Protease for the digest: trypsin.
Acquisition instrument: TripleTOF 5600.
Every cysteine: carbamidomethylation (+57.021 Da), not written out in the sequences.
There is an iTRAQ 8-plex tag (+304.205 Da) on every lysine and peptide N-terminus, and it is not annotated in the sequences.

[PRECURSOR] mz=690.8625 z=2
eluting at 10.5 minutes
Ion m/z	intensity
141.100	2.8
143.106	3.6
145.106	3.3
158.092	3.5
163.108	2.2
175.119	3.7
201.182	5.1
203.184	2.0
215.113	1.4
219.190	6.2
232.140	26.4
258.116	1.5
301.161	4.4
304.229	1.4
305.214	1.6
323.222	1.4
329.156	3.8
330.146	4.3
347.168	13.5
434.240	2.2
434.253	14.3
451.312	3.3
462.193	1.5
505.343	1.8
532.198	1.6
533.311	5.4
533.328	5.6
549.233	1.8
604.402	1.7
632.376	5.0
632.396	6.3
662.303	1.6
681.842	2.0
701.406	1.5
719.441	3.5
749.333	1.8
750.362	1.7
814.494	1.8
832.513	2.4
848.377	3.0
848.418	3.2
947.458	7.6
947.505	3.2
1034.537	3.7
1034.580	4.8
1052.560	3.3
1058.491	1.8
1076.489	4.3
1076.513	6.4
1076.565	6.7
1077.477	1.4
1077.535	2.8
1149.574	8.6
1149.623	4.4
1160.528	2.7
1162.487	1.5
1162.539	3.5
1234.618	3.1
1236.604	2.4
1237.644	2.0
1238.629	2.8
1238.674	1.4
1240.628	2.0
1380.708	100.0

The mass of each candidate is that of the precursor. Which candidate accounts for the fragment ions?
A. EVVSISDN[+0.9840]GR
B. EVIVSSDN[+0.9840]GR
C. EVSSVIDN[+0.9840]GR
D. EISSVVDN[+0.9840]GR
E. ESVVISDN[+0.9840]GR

Choice A, EVVSISDN[+0.9840]GR.

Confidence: near certain, 99%
Fragment matches:
232.140	y2
434.253	b1
347.168	y3
1149.574	b8
632.396	b3
533.328	b2
1034.580	b7
330.146	y3-NH3
329.156	y3-H2O
175.119	y1
158.092	y1-NH3
848.418	y8
832.513	b5
814.494	b5-H2O
549.233	y5
749.333	y7
604.402	a3
532.198	y5-NH3
662.303	y6
305.214	tag ion
462.193	y4
701.406	b4-H2O
215.113	y2-NH3